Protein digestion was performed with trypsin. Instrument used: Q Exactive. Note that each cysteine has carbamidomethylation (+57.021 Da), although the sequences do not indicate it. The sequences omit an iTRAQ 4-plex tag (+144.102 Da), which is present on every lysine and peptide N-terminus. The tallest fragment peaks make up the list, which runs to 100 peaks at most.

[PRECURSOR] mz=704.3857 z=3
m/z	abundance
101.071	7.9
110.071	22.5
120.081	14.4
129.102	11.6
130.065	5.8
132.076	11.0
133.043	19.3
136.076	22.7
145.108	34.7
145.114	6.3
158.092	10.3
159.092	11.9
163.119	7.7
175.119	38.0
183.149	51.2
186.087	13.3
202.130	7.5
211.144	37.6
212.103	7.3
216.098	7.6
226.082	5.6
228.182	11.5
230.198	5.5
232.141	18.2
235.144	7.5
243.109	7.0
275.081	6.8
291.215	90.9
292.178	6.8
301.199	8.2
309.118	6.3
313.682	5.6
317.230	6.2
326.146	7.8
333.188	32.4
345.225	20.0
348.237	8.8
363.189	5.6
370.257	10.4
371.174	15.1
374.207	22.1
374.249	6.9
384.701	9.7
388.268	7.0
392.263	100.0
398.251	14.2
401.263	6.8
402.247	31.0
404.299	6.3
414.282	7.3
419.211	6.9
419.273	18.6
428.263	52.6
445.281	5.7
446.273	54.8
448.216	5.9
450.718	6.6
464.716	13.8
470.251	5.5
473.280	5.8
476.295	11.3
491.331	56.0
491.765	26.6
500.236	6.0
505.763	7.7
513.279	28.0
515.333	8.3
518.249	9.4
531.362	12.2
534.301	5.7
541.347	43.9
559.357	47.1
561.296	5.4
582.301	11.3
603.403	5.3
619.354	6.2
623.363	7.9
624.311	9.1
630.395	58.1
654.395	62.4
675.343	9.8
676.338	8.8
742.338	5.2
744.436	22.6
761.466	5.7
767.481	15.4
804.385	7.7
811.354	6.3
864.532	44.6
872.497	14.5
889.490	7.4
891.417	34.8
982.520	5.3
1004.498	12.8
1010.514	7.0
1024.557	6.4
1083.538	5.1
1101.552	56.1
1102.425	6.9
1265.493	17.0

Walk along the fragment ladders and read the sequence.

Precursor (3+) at m/z 704.3857: neutral mass 2110.135 Da.

Series: y; read from: C-terminus; start: water plus a proton (19.018):
y1 291.215: +272.197 = K(+144.10)
y2 392.263: +101.048 = T
y3 491.331: +99.068 = V
y4 654.395: +163.064 = Y
y5 767.481: +113.086 = L/I
y6 864.532: +97.051 = P
y7 1024.557: +160.025 = C(+57.02)
Gap from the last y ion to MH+: 1086.59 = a gap (residues unknown)

b series, N-terminal residue first, counted from a proton (1.007):
b1 232.141: +231.134 = S with the terminal +144.10
b2 345.225: +113.084 = L/I
b3 446.273: +101.048 = T
b4 559.357: +113.084 = L/I
b5 630.395: +71.038 = A
b6 744.436: +114.041 = N
b7 872.497: +128.061 = Q

Across the two ladders, b 872.497 to the complement of y 1024.557: 215.10 = possibly N + T, or Q + S

Combined: SLTLANQ{215.10}CPLYVTK. These steps give only the mass of each gap. Mass does not tell L from I, so L stands for either.

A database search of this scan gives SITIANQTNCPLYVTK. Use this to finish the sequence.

215.10 = TN (calculated 215.091)
Its calculated mass is 2110.134 Da, and the precursor gives 2110.135.

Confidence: 99%
Peak identities:
mz,ion
101.071,Imm-Q
133.043,Imm-C(cam)
136.076,Imm-Y
145.108,whole tag
158.092,int(AN-CO)
183.149,int(PL-CO)
186.087,int(AN)
211.144,int(PL)
216.098,int(TN)
232.141,b1
243.109,int(NQ)
275.081,int(NC)
291.215,y1
317.230,a2
345.225,b2
371.174,int(CPL)
374.207,int(PLY)
374.249,y2-H2O
392.263,y2
428.263,b3-H2O
446.273,b3
491.331,y3
531.362,a4
541.347,b4-H2O
559.357,b4
561.296,y8-NH3(2+)
630.395,b5
654.395,y4
744.436,b6
767.481,y5
864.532,y6
872.497,b7
1024.557,y7